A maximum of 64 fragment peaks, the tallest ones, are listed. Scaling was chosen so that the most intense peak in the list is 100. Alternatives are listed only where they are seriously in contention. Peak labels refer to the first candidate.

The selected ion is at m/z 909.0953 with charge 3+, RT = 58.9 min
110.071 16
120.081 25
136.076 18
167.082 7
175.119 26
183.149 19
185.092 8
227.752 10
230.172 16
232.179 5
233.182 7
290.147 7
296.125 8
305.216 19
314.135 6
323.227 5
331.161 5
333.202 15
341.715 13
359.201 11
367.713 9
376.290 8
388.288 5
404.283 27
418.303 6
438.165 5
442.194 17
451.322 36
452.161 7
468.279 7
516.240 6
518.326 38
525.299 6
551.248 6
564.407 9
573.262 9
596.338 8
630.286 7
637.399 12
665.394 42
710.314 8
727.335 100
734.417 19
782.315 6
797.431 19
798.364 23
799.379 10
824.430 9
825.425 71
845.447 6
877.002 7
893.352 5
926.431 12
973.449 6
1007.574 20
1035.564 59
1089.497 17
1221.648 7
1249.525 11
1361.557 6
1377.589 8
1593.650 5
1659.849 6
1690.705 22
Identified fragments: 727.335 is y7; 825.425 is b4; 1035.564 is b6; 665.394 is b3; 518.326 is b2; 404.283 is b1; 175.119 is y1; 120.081 is immonium F; 1690.705 is y15; 797.431 is a4; 305.216 is whole tag; 136.076 is immonium Y; 1089.497 is y10; 442.194 is int PSEQ; 637.399 is a3; 926.431 is y9; 1249.525 is y11; 573.262 is y5; 1377.589 is y12; 376.290 is a1; 185.092 is int PS; 296.125 is int PSE-H2O; 710.314 is y7-NH3; 290.147 is y2; 167.082 is int PS-H2O; 630.286 is y6; 452.161 is int QC[Carbamidomethyl]Y; 516.240 is y4; 314.135 is int PSE; 1593.650 is y14
Peptide matches:
#1 [TMTpro]-VNFC[Carbamidomethyl]PLPSEQC[Carbamidomethyl]YQAPGGPEDR (0.99)
Molecular formula: C111[13C]7H178N30[15N]2O38S2
Theoretical neutral mass: 2724.2597 Da
Matched intensity: 64%
Bonds covered: 16 of 20
Protein's organism: Homo sapiens
Stretches of unproven order: P5-L6, S8-E9, Q13-A14, P18-E19

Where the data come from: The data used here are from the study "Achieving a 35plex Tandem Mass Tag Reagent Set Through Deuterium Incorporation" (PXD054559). The material is from Homo sapiens. The sample: material: cells. Proteins were proteolysed with trypsin. Dissociation method: HCD.